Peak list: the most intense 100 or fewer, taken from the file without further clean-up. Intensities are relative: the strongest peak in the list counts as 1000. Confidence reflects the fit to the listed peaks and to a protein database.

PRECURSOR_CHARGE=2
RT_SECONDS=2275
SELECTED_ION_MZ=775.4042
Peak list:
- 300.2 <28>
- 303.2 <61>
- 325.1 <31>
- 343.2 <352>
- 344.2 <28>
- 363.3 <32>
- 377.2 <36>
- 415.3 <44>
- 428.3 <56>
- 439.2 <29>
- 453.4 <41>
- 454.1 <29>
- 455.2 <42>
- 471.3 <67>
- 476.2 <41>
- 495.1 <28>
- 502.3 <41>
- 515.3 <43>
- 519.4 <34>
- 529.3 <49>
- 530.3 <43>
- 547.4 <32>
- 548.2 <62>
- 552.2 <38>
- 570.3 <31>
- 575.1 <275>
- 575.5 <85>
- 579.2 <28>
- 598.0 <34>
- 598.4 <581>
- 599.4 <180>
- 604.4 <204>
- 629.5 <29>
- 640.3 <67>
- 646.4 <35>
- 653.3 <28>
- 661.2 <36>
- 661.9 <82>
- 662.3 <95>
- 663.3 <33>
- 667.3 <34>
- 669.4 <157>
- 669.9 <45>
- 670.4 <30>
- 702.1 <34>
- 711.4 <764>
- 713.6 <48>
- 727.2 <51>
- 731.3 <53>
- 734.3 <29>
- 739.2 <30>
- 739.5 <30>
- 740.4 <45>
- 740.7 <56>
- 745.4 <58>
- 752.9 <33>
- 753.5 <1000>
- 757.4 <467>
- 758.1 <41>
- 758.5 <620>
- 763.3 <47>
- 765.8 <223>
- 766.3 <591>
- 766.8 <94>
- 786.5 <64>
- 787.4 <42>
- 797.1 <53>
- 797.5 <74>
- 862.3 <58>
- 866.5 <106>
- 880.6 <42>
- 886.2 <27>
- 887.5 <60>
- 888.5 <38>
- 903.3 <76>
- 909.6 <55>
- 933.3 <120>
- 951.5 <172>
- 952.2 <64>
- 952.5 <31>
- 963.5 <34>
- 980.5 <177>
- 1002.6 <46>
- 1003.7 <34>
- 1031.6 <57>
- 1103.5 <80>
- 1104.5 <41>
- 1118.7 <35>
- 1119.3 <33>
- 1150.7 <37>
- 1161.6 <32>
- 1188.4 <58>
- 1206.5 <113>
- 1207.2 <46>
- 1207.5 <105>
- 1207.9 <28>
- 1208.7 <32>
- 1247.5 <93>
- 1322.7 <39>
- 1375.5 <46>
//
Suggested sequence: GAVDGGLNIPHSEKR, 99%
PTMs: none
Chemical formula: C65H108N22O22
Monoisotopic mass: 1548.8009 Da
Matched intensity: 40%
Taxon: Prymnesium parvum
Stretches of unproven order: G1-A2, G6-L7, P10-H11, K14-R15
Interpreted peaks: y6+ 753.5, y13++ 711.4, precursor-H2O++ 766.3, b4+ 343.2, y11++ 604.4, y8+ 980.5, y7+ 866.5, y12++ 662.3, b13+ 1247.5, b9+ 797.5, y2+ 303.2, b11+ 1031.6, y3-NH3+ 415.3, y4-NH3+ 502.3, y12+ 1322.7, b7-H2O+ 552.2, y10+ 1150.7, b12+ 1118.7, b8-NH3+ 667.3, y8-NH3+ 963.5, y4+ 519.4, b7+ 570.3, b4-H2O+ 325.1, b6-H2O+ 439.2

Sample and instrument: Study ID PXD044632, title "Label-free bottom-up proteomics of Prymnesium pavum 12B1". Organism of origin: Prymnesium parvum. Conditions of this sample: strain: 12B1; material: lyophilized cell pellet; extract: tryptic peptides (urea/SDS lysate). Enzyme used for proteolysis: trypsin. The instrument was Orbitrap Fusion, and the fragmentation method was CID. The fragment scans are low resolution (about ±0.5 m/z).